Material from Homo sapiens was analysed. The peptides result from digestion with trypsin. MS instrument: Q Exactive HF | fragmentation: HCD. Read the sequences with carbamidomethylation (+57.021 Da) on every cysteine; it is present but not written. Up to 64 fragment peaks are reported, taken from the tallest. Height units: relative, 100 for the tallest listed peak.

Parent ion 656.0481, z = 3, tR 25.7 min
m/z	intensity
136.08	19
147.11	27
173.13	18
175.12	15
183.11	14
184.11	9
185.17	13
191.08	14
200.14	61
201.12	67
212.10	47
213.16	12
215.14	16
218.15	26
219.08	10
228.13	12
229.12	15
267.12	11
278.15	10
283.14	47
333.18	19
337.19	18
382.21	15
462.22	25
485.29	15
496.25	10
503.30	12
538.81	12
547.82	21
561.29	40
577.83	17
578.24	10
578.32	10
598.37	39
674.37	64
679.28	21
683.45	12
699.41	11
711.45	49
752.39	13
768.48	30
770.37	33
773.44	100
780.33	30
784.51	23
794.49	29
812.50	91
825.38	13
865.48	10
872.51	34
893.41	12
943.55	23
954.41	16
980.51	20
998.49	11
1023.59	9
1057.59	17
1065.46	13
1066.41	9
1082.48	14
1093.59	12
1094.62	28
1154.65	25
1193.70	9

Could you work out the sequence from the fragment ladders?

Neutral precursor mass: 1965.122 Da, from m/z 656.0481 at charge 3+.

From the C-terminus, the y series, with water plus one proton (19.018) as its origin:
y1 147.11: +128.09 = K
y2 218.15: +71.04 = A
y3 333.18: +115.03 = D
y4 462.22: +129.04 = E
y5 561.29: +99.07 = V
y6 674.37: +113.08 = L/I
y7 773.44: +99.07 = V
y8 872.51: +99.07 = V
y9 943.55: +71.04 = A
y10 1057.59: +114.04 = N
y11 1154.65: +97.06 = P
Subtracting the last y ion from MH+: 811.48 = a stretch that the mass alone does not identify

b series, N-terminal residue first, counted from a proton (1.007):
b? 485.29: +484.28 = a stretch that the mass alone does not identify
b? 598.37: +113.08 = L/I
b? 711.45: +113.08 = L/I
b? 812.50: +101.05 = T
b? 1023.59: +211.09 = a gap that may be N + P (this step gives no order)
b? 1094.62: +71.03 = A
b? 1193.70: +99.08 = V

These singly charged ions give only part of the sequence: (484.28 Da)LLTPNAVVLVEDAK. Mass does not tell L from I, so L stands for either.

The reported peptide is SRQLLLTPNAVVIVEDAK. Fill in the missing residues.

SRQL accounts for the 484.28 gap (calc. 484.276).
The peptide's calculated mass is 1965.126 Da.

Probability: 0.99
Matched peaks: 147.11 -> y1, 184.11 -> internal PN-CO, 185.17 -> internal VI-CO, 200.14 -> y2-H2O, 201.12 -> y2-NH3, 212.10 -> internal PN, 213.16 -> internal VI, 215.14 -> internal LT, 218.15 -> y2, 229.12 -> internal VE, 283.14 -> internal PNA, 333.18 -> y3, 382.21 -> internal PNAV, 462.22 -> y4, 485.29 -> b4, 503.30 -> b9-H2O^2, 538.81 -> b10-H2O^2, 547.82 -> b10^2, 561.29 -> y5, 577.83 -> y11^2, 598.37 -> b5, 674.37 -> y6, 683.45 -> a6, 711.45 -> b6, 773.44 -> y7, 784.51 -> a7, 794.49 -> b7-H2O, 812.50 -> b7, 872.51 -> y8, 943.55 -> y9, 1023.59 -> b9, 1057.59 -> y10, 1094.62 -> b10, 1154.65 -> y11, 1193.70 -> b11